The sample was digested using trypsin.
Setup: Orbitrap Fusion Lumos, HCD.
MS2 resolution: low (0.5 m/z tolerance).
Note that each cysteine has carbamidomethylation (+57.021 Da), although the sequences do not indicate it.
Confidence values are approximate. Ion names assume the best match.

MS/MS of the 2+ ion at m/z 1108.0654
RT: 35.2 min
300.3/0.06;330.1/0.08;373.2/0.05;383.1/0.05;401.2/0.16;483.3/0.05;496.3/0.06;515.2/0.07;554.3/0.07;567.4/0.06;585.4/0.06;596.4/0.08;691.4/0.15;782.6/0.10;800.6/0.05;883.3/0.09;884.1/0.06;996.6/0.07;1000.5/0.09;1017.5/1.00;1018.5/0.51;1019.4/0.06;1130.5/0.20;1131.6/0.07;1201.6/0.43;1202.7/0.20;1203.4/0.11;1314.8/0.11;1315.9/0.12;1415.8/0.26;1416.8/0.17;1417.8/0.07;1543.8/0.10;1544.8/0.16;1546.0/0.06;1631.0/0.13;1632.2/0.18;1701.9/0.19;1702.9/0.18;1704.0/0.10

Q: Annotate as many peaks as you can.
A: 691.4 y6, 1017.5 y9, 1130.5 y10, 1201.6 y11, 1314.8 y12, 1415.8 y13, 1543.8 y15, 1631.0 y16, 1701.9 y17, 330.1 b3, 401.2 b4, 585.4 b6, 800.6 b9, 1000.5 y9-NH3, 383.1 b4-H2O, 496.3 b5-H2O, 567.4 b6-H2O, 782.6 b9-H2O, 996.6 b11-H2O, 373.2 a4, 1018.5 y9 iso1, 1131.6 y10 iso1, 1202.7 y11 iso1, 1416.8 y13 iso1, 1702.9 y17 iso1

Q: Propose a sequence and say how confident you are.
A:
#1 TLDAIASGATIAIPNDTTNEAR | secure, 99%

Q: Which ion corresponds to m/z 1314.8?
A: The signal at m/z 1314.8 corresponds to y12, namely the last 12 residues (IAIPNDTTNEAR), charge 1+.

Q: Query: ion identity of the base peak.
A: The signal at m/z 1017.5 is annotated y9: the last 9 residues (PNDTTNEAR), charge 1+.

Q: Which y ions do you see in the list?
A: y6, y9, y10, y11, y12, y13, y15, y16 and y17.

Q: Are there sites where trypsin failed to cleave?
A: No, none.